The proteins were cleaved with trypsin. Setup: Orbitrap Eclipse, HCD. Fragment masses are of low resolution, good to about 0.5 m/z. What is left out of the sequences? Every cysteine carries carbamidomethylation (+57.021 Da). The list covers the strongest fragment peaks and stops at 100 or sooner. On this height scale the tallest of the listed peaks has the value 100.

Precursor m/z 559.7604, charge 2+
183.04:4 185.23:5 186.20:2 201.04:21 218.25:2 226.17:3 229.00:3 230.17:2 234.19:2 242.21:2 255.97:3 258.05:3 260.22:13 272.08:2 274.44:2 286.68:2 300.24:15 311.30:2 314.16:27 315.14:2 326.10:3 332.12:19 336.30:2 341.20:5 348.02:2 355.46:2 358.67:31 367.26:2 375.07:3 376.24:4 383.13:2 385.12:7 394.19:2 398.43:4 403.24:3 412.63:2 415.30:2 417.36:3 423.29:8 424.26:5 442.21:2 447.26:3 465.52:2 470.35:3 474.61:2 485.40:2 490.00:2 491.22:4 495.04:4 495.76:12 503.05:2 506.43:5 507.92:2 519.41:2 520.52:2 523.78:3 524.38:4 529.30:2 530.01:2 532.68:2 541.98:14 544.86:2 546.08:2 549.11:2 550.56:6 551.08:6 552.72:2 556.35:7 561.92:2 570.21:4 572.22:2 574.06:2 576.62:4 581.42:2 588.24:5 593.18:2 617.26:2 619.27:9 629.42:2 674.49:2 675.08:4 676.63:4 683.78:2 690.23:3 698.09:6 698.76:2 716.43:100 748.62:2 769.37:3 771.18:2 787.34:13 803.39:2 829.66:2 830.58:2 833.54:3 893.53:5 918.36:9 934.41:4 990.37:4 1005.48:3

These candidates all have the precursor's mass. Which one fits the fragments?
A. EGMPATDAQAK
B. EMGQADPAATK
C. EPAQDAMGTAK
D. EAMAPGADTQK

Result: D, EAMAPGADTQK. Count of matched b and y ions: 5 for A, 1 for B, 3 for C and 13 for D.

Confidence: near certain
Ions assigned:
mz,ion
183.04,b2-H2O+
201.04,b2+
314.16,b3-H2O+
332.12,b3+
358.67,y7++
376.24,y3+
385.12,b4-H2O+
491.22,y4+
619.27,y6+
716.43,y7+
769.37,y8-H2O+
787.34,y8+
918.36,y9+